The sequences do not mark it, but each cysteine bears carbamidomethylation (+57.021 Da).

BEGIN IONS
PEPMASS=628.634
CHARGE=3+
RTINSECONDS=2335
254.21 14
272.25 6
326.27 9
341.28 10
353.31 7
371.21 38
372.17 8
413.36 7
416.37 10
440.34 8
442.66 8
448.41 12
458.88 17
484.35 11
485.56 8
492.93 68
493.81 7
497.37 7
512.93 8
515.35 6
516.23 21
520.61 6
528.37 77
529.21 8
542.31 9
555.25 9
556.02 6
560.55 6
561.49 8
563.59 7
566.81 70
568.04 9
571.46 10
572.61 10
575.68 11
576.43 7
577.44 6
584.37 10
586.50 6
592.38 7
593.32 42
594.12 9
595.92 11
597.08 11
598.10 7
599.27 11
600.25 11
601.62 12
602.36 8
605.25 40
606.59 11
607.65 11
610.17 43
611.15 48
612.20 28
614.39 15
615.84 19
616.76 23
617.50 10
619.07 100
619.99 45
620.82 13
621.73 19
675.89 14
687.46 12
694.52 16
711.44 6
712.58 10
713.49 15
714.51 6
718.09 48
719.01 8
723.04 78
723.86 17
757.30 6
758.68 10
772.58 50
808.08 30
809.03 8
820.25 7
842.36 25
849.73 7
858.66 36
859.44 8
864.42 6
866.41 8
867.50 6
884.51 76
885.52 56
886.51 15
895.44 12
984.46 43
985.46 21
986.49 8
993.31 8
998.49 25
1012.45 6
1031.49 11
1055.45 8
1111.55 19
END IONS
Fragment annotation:
  413.36 y3
  484.35 y4
  711.44 y6
  895.44 y8
  448.41 y8++
  1055.45 y9
  528.37 y9++
  614.39 y11++
  694.52 y12++
  723.04 y13++
  772.58 y14++
  808.08 y15++
  858.66 y16++
  341.28 b4
  440.34 b5
  497.37 b6
Possible peptides:
#1 APTAVGCTACPSNIATHR	99%
Modified residues: only the fixed ones | Calculated monoisotopic mass: 1882.8778 Da | Residues the ladder does not order: A1-P2, T8-A9, P11-S12, N13-I14, T16-R18

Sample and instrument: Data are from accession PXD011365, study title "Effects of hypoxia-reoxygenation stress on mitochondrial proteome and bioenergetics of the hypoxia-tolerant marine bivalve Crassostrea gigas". The biological source of the sample is Magallana gigas. Sample conditions: material: gill mitochondria; extract: phosphoprotein-enriched mitochondrial proteins. Digest: trypsin. Peptides were fragmented with CID. Low-resolution MS/MS; allow 0.5 m/z on fragment masses.